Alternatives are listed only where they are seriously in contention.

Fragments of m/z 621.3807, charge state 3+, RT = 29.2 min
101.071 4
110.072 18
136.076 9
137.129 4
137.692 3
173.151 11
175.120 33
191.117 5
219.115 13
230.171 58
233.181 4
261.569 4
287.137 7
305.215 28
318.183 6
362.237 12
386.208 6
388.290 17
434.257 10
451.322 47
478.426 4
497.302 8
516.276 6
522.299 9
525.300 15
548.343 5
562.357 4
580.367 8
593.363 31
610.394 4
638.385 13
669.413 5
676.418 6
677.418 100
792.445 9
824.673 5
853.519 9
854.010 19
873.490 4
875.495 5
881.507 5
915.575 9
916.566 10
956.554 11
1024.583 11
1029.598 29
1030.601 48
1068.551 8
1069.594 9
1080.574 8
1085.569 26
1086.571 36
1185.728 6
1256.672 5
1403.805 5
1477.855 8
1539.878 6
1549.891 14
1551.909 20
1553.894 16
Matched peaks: 451.322 y1 +K[TMTpro]; 580.367 y2 +E; 677.418 y3 +P; 792.445 y4 +D; 669.413 y6^2 +LK[TMTpro]; 362.237 b1 +[TMTpro]-G; 525.300 b2 +Y; 638.385 b3 +L; 593.363 b5^2 +K[TMTpro]D; 562.357 y2-H2O; 497.302 a2; 610.394 a3; 136.076 imm(Y); 305.215 whole tag
Ranking:
- [TMTpro]-GYLK[TMTpro]DPEK[TMTpro] - 0.99
PTMs: a TMTpro tag on the N-terminus, a TMTpro tag on K4 and a TMTpro tag on K8
Monoisotopic mass: 1861.1131 Da
Bond coverage: 7 of 7
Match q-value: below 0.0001
Species: Mus musculus
Stretches of unproven order: none

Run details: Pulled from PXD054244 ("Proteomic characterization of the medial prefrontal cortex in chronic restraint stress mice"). The sample analysed here came from Mus musculus. Cleavage enzyme: trypsin. The measurements were made on Orbitrap Fusion Lumos.